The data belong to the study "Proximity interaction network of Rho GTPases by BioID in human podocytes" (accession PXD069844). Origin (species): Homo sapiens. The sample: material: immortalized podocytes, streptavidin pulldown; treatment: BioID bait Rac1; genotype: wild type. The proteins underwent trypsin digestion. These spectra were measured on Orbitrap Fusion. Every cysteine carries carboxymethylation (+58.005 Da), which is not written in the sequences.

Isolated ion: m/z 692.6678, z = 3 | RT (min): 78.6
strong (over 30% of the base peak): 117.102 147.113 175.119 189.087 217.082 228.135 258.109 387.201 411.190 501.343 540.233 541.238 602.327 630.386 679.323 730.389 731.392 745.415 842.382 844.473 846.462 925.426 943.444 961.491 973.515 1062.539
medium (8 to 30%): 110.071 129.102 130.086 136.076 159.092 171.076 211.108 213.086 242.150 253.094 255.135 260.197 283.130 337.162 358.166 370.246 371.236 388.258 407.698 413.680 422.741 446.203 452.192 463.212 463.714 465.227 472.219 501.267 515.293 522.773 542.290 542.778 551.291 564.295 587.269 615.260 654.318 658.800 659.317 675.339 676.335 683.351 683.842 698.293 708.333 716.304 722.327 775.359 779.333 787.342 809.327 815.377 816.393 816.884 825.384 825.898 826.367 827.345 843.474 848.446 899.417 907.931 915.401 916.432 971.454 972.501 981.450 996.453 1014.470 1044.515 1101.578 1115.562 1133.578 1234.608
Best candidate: VQAQHDYTATDTDELQLK [99%]
Modifications: none | Chemical formula: C88H138N24O34 | Calculated mass: 2074.9807 Da | Precursor mass error: +0.4 ppm | Share of listed intensity explained: 51% | Protein: Myc box-dependent-interacting protein 1 (BIN1, O00499) | Position in protein: 525-542 | Species: Homo sapiens | Measured neutral mass: 2074.982 Da
Assignments:
- y1, 147.113
- y2, 260.197
- y3, 388.258
- y4, 501.343
- y5, 630.386
- y6, 745.415
- y7, 846.462
- y8, 961.491
- y9, 1062.539
- y10, 1133.578
- y11, 1234.608
- y14++, 825.384
- b2, 228.135
- b5, 564.295
- b6, 679.323
- b7, 842.382
- b8, 943.444
- b8++, 472.219
- b9, 1014.470
- y1-H2O, 129.102
- y1-NH3, 130.086
- y3-H2O, 370.246
- y3-NH3, 371.236
- y9-H2O, 1044.515
- y9-H2O++, 522.773
- y10-H2O, 1115.562
- y14-H2O++, 816.393
- y14-NH3++, 816.884
- y16-NH3++, 916.432
- b2-NH3, 211.108
- b8-H2O, 925.426
- b8-H2O++, 463.212
- b8-NH3++, 463.714
- b9-H2O, 996.453
- b14-H2O++, 779.333
- TD-CO internal, 189.087
- TD internal, 217.082
- LQ internal, 242.150
- HD internal, 253.094
- AQH internal, 337.162
- DEL internal, 358.166
- AQHD internal, 452.192
- QAQH internal, 465.227
- imm(H), 110.071
- imm(Y), 136.076